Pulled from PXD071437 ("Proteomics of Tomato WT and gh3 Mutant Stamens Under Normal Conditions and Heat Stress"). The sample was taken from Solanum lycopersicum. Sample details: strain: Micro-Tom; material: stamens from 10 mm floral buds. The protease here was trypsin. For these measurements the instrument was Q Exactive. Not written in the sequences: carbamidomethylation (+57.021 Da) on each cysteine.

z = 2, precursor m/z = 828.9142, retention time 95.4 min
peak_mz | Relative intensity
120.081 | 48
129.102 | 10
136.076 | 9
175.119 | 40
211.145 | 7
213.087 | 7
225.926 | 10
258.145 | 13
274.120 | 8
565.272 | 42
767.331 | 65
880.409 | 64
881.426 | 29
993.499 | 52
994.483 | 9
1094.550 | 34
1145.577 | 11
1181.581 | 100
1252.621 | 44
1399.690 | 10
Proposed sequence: LGSFASTLISDFQDR
Est. probability: 99%
Alternative assignments: none
PTMs: none
Elemental formula: C73H113N19O25
Calculated monoisotopic mass: 1655.8155 Da
Share of listed intensity explained: 84%
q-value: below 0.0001
Observed mass: 1655.814 Da
Stretches of unproven order: L1-S3, S10-D11, F12-D14
Assignments:
  1181.581 y10
  767.331 y6
  880.409 y7
  993.499 y8
  120.081 imm(F)
  1252.621 y11
  565.272 y4
  175.119 y1
  1094.550 y9
  258.145 b3
  1399.690 y12